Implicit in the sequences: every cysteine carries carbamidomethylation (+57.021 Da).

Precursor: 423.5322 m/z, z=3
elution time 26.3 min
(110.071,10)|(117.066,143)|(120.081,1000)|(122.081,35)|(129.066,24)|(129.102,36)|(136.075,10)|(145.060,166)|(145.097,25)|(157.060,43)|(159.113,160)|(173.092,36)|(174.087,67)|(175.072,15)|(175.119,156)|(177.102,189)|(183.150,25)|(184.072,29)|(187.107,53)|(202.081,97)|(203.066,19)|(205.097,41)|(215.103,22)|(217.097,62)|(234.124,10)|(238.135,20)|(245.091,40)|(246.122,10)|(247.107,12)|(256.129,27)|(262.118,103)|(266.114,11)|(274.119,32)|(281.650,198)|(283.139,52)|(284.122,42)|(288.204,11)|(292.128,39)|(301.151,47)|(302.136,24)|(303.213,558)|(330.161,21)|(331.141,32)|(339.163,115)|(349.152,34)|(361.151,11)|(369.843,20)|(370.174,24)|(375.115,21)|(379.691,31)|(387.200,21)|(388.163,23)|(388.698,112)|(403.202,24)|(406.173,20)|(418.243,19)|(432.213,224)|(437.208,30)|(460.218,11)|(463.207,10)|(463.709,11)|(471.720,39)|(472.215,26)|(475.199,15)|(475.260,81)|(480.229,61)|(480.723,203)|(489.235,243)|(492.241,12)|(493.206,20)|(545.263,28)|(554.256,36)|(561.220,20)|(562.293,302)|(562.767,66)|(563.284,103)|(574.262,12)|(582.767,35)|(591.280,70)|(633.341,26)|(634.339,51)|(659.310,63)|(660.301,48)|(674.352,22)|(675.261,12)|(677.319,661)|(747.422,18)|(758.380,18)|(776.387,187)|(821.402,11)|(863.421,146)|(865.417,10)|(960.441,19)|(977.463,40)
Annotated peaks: 175.12 is y1, 303.21 is y2, 418.24 is y3, 475.26 is y4, 238.14 is y4²⁺, 562.29 is y5, 281.65 is y5²⁺, 677.32 is y6, 339.16 is y6²⁺, 776.39 is y7, 388.70 is y7²⁺, 863.42 is y8, 432.21 is y8²⁺, 977.46 is y9, 489.24 is y9²⁺, 562.77 is y10²⁺, 591.28 is y11²⁺, 145.06 is b2, 292.13 is b3, 406.17 is b4, 493.21 is b5, 545.26 is y5-NH3, 659.31 is y6-H2O, 330.16 is y6-H2O²⁺, 758.38 is y7-H2O, 379.69 is y7-H2O²⁺, 960.44 is y9-NH3, 480.23 is y9-H2O²⁺, 480.72 is y9-NH3²⁺, 554.26 is y10-NH3²⁺, 582.77 is y11-NH3²⁺, 274.12 is b3-H2O, 388.16 is b4-H2O, 574.26 is b6-H2O, 117.07 is a2, 159.11 is int(SV-CO), 174.09 is int(NS-CO), 175.07 is int(DS-CO), 177.10 is int(GF-CO), 184.07 is int(NS-H2O), 187.11 is int(SV), 202.08 is int(NS), 203.07 is int(DS), 205.10 is int(GF), 215.10 is int(VD), 234.12 is int(FN-CO), 262.12 is int(FN), 283.14 is int(NSV-H2O), 284.12 is int(SVD-H2O), 301.15 is int(NSV), 302.14 is int(SVD), 331.14 is int(FNS-H2O), 349.15 is int(FNS), 375.12 is int(DSGD), 120.08 is imm. F
ID: SGFNSVDSGDKR
Probability: 99%
Modifications: none
Chemical formula: C51H81N17O21
Precursor mass error: -3.6 ppm
Intensity explained: 86%
Backbone bonds with an ion: 11 of 11
Source protein: DISP complex protein LRCH3 (LRCH3, Q96II8)
Location: 311-322
Observed mass: 1267.575 Da

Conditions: In terms of species, the sample is from Homo sapiens. Fragmentation method: HCD.